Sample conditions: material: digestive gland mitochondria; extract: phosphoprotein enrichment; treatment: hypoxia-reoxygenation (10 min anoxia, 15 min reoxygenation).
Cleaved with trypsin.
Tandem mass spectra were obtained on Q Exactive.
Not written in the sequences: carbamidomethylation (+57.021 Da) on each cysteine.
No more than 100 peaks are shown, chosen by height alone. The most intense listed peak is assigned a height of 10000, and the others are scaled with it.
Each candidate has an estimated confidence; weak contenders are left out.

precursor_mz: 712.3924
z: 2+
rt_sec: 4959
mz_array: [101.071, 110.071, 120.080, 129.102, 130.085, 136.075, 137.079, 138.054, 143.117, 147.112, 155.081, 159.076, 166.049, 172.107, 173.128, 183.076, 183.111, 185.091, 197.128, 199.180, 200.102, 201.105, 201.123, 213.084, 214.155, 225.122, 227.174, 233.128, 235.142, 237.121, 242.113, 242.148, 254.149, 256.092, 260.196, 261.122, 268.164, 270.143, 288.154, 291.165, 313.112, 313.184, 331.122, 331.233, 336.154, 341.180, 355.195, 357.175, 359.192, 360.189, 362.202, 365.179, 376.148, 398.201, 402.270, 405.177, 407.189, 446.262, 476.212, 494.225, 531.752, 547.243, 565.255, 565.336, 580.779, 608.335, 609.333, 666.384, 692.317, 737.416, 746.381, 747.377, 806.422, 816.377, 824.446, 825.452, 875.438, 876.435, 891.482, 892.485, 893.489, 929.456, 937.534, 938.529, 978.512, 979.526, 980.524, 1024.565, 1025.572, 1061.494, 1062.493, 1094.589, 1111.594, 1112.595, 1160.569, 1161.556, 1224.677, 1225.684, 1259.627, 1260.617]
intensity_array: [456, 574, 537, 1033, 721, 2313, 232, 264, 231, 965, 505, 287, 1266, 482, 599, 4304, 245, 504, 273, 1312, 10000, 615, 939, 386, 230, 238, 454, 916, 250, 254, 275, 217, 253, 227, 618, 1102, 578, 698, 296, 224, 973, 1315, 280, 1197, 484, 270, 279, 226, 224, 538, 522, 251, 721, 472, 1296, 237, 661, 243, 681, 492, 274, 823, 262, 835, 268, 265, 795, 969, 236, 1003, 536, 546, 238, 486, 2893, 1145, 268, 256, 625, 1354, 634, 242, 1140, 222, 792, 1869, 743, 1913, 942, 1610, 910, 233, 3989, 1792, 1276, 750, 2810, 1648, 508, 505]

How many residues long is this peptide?
14 amino acid residues.

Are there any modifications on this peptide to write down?
None to report.

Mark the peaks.
147.112 is y1; 260.196 is y2; 331.233 is y3; 402.270 is y4; 565.336 is y5; 666.384 is y6; 737.416 is y7; 824.446 is y8; 937.534 is y9; 1024.565 is y10; 1111.594 is y11; 1224.677 is y12; 200.102 is b2; 313.184 is b3; 129.102 is y1-H2O; 130.085 is y1-NH3; 183.076 is b2-NH3; 172.107 is a2; 159.076 is int(SA); 173.128 is int(LS-CO); 183.111 is int(LS-H2O); 201.123 is int(LS); 214.155 is int(QL-CO); 242.148 is int(QL); 270.143 is int(LSS-H2O); 288.154 is int(LSS); 336.154 is int(ATY); 359.192 is int(SLSA); 407.189 is int(ATYA); 101.071 is imm Q; 136.075 is imm Y; 137.079 is imm Y+i; 201.105 is b2+i; 825.452 is y8+i; 938.529 is y9+i; 1025.572 is y10+i; 1112.595 is y11+i; 1225.684 is y12+i

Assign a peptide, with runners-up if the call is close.
AQLSSLSATYAALK (confidence 99%)
Probably mixed in: GDTGISPSVFVAGSK [z=2] - 291.165 is y3; 331.122 is b4; 362.202 is y4; 608.335 is y6